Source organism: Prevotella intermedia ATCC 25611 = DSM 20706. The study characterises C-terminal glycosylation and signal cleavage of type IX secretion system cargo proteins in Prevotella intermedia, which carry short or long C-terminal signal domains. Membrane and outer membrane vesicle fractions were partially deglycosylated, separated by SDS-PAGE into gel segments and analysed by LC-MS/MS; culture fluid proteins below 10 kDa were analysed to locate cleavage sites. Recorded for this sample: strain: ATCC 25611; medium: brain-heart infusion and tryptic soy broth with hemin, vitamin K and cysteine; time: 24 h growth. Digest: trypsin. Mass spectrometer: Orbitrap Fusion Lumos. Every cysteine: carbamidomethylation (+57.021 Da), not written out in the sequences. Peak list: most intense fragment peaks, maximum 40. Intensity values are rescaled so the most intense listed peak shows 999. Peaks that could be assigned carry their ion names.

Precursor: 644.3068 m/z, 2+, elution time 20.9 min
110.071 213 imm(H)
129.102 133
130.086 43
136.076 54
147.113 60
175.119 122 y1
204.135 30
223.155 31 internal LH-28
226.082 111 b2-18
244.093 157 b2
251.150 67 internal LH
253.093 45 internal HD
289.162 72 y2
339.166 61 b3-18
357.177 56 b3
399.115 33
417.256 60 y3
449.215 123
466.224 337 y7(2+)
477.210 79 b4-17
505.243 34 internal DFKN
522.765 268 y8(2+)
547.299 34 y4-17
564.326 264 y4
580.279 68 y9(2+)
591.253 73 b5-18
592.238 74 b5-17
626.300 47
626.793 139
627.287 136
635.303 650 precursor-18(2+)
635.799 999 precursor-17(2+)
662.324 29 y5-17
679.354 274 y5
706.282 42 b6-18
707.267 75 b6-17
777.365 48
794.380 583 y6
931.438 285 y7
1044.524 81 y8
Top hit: QDLHDDFKNR
Match confidence: 99%
Runners-up: none in contention
Mods: none
Formula: C54H82N18O19
Mass error: -1.0 ppm
Matched intensity: 86%
Backbone bonds with an ion: 9 of 9
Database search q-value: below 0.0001
Order not fixed by the main ion series: none